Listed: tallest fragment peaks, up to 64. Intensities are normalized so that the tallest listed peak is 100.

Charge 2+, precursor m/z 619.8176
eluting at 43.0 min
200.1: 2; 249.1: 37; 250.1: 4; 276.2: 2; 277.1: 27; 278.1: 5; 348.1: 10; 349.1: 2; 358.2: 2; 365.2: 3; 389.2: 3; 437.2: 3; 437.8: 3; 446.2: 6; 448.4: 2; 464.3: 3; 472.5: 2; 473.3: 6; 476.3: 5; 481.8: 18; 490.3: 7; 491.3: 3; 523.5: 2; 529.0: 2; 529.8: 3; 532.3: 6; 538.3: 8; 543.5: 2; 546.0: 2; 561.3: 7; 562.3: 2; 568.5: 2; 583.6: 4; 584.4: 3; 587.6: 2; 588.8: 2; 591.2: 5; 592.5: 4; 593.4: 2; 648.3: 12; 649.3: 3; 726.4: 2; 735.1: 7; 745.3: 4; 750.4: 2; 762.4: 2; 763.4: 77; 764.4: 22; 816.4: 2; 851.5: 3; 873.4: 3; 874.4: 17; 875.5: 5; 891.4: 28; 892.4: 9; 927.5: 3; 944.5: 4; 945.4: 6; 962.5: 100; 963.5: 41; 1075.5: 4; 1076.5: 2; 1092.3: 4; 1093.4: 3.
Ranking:
1) YLAQN(deam)SATLEK | 0.99
Modified residues: deamidation on N5; Molecular formula: C54H87N13O20; Theoretical neutral mass: 1237.6190 Da; Error: +1.3 ppm; Share of listed intensity explained: 74%; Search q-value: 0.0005; Taxon: Mesomycoplasma hyopneumoniae; Neutral mass: 1237.621 Da
Annotated peaks:
y9 962.5
y7 763.4
a2 249.1
y8 891.4
b2 277.1
y7 isotope 764.4
y9++ 481.8
y8-NH3 874.4
y6 648.3
b3 348.1
y8 isotope 892.4
y10++ 538.3
y4 490.3
y5 561.3
y8++ 446.2
y8-NH3 isotope 875.5
b4 476.3
b5 591.2
y7-H2O 745.3
y9-H2O 944.5
y8-H2O 873.4
y6 isotope 649.3
y4 isotope 491.3
y3 389.2
y2 276.2
y5 isotope 562.3

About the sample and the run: Species in the dataset: Mesomycoplasma hyopneumoniae 232 and Mycoplasma feriruminatoris. Recorded for this sample: strain: 232; material: cells; medium: Hayflick medium without glucose with 0.5% sodium pyruvate; time: 48 h growth. Digestion protease: trypsin. Mass spectrometer LTQ Orbitrap Velos, fragmentation CID. Fragment masses are of low resolution, good to about 0.5 m/z.